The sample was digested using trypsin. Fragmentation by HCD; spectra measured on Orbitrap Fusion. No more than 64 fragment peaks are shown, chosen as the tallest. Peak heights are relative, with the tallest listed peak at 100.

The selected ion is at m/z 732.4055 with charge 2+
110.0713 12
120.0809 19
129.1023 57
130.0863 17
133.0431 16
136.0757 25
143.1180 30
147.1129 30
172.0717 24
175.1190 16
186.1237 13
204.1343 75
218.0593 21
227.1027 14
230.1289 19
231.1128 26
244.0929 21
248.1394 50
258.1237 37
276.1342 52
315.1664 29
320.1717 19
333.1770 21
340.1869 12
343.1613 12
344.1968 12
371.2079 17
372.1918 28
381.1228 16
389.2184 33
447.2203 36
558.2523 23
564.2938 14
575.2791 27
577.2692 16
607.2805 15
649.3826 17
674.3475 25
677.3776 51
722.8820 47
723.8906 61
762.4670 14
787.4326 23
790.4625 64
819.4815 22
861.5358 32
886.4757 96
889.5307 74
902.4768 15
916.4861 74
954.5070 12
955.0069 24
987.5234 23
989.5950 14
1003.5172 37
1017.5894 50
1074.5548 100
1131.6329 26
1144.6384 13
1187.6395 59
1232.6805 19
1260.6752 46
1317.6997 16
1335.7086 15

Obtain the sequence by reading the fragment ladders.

The 2+ precursor at m/z 732.4055 corresponds to a neutral mass of 1462.796 Da.

y series from the C-terminal end, starting value H2O + H+ (19.018):
y1 147.1129: +128.0951 = K
y2 204.1343: +57.0214 = G
y3 333.1770: +129.0427 = E
y4 447.2203: +114.0433 = N
y5 575.2791: +128.0588 = Q
y6 674.3475: +99.0684 = V
y7 787.4326: +113.0851 = L/I
y(n) 1144.6384: +357.2058 = an unresolved gap
From the last y ion to the intact peptide (MH+): 319.17 = possibly R + Y

b-ion ladder, read starting at the N-terminus, from a single proton (1.007):
b2 320.1717: +319.1644 = possibly R + Y
b4 564.2938: +244.1221 = possibly F + P, or L/I + M
b5 677.3776: +113.0838 = L/I
b6 790.4625: +113.0849 = L/I
b7 889.5307: +99.0682 = V
b8 1017.5894: +128.0587 = Q
b9 1131.6329: +114.0435 = N
b10 1260.6752: +129.0423 = E
b11 1317.6997: +57.0245 = G
Beyond the last b ion, up to the whole peptide (MH+, less water): 128.09 = K

The steps fix (319.1644 Da)(244.1221 Da)LLVQNEGK, where a mass stands for residues that they leave open. L is written for L/I.

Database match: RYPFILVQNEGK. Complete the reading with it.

RY accounts for the 319.1644 gap (calc. 319.164).
PF accounts for the 244.1221 gap (calc. 244.121).
Whole peptide: calculated 1462.793 Da, measured 1462.796.

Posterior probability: 99%
Annotated peaks: y2+ (204.1343), b7+ (889.5307), b6+ (790.4625), prec-NH3++ (723.8906), y1-H2O+ (129.1023), b5+ (677.3776), b8+ (1017.5894), b10+ (1260.6752), y4+ (447.2203), a7+ (861.5358), y1+ (147.1129), y3-H2O+ (315.1664), y5+ (575.2791), b9+ (1131.6329), imm Y (136.0757), y6+ (674.3475), y7+ (787.4326), y5-NH3+ (558.2523), y3+ (333.1770), imm F (120.0809), a10+ (1232.6805), b2+ (320.1717), a5+ (649.3826), y1-NH3+ (130.0863), b11+ (1317.6997), a8+ (989.5950), b4+ (564.2938), a6+ (762.4670), y2-H2O+ (186.1237), y10+ (1144.6384)